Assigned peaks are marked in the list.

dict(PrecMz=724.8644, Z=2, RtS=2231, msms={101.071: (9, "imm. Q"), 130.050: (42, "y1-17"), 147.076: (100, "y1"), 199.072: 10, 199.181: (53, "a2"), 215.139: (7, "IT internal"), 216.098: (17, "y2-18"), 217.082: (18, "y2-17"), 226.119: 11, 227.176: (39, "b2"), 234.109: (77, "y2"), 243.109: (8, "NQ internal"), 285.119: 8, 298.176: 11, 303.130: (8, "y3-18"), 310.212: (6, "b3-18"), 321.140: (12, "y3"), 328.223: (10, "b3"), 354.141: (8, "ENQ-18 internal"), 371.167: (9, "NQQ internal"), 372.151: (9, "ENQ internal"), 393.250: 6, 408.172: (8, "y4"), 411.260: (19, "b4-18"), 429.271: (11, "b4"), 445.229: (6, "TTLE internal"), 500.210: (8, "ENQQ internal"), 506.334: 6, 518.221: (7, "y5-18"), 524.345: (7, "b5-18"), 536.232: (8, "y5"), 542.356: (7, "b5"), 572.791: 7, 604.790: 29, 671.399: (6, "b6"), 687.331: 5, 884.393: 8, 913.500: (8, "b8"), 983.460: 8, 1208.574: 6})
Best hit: LITTLENQQSSSQ
Match confidence: confident, 99%
Chemical formula: C59H101N17O25
Calculated mass: 1447.7155 Da
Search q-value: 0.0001
Protein: Large-conductance mechanosensitive channel (mscL, P73553)
Residues: 133-145
Species: Synechocystis sp.
Measured neutral mass: 1447.714 Da
Stretches of unproven order: N7-Q8

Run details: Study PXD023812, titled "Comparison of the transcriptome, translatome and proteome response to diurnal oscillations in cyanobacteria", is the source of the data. Taxon: Synechocystis sp. PCC 6803 substr. GT-I. Sample details: strain: PCC 6803 substrain GT-I; material: cells; medium: BG-11; setting: turbidostat photobioreactor, artificial day-night light regime, 7% CO2. enzyme=trypsin. Precursors were fragmented using HCD; instrument: Q Exactive HF.